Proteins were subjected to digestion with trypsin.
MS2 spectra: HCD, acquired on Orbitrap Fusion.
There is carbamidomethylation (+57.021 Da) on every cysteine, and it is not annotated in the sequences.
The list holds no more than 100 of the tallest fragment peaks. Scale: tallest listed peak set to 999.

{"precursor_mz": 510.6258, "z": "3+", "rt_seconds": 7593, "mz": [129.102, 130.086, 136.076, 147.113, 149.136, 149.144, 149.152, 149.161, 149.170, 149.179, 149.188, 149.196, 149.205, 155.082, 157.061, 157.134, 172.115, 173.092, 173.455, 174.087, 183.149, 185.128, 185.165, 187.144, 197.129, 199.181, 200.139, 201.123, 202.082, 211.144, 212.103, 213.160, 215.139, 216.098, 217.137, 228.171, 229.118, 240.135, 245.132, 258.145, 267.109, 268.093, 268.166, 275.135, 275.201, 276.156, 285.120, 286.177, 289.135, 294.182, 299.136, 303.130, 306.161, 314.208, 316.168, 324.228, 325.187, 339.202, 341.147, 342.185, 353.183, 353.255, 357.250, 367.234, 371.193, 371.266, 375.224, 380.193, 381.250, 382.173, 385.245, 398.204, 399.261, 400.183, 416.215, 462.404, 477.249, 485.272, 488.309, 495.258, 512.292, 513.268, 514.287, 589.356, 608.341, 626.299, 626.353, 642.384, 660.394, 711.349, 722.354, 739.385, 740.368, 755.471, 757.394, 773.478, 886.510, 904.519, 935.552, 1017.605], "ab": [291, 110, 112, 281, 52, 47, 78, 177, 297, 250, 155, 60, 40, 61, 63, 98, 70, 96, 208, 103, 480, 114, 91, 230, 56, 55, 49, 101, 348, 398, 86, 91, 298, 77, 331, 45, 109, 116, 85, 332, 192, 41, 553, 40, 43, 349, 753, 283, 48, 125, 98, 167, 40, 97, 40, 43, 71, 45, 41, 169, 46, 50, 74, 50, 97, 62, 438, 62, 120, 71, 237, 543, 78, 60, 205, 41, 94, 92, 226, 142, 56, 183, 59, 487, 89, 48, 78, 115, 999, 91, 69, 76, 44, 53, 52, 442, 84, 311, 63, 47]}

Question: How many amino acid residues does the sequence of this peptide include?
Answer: The peptide has 14 residues.

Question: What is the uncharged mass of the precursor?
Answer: The value is 1528.856 Da, the product of (m/z − 1.00728) and 3.

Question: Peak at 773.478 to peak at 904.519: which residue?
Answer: The interval measures 131.041 and matches methionine (M), residue mass 131.040.

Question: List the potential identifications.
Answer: NSTLPIMIATLVEK (0.99)

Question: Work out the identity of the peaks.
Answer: 147.113 y1 +K; 276.156 y2 +E; 375.224 y3 +V; 488.309 y4 +L; 589.356 y5 +T; 660.394 y6 +A; 773.478 y7 +I; 904.519 y8 +M; 1017.605 y9 +I; 202.082 b2 +NS; 303.130 b3 +T; 416.215 b4 +L; 513.268 b5 +P; 626.353 b6 +I; 757.394 b7 +M; 129.102 y1-H2O; 130.086 y1-NH3; 258.145 y2-H2O; 286.177 y5-H2O++; 642.384 y6-H2O; 755.471 y7-H2O; 886.510 y8-H2O; 285.120 b3-H2O; 398.204 b4-H2O; 495.258 b5-H2O; 608.341 b6-H2O; 739.385 b7-H2O; 740.368 b7-NH3; 174.087 a2; 275.135 a3; 485.272 a5; 155.082 internal AT-H2O; 157.134 internal IA-CO; 173.092 internal AT; 183.149 internal LP-CO; 185.128 internal IA; 185.165 internal LV-CO; 187.144 internal TL-CO; 197.129 internal TL-H2O; 201.123 internal VE-CO; 211.144 internal LP; 213.160 internal LV; 215.139 internal TL; 217.137 internal IM-CO; 229.118 internal VE; 245.132 internal IM; 314.208 internal TLV; 316.168 internal MIA; 324.228 internal LPI; 342.185 internal PIM; 385.245 internal ATLV; 399.261 internal IATL

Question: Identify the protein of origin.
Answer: UDP-N-acetylglucosamine 1-carboxyvinyltransferase (murA, Q8RIQ1), residues 24 to 37.

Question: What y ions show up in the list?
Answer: y1, y2, y3, y4, y5, y6, y7, y8 and y9.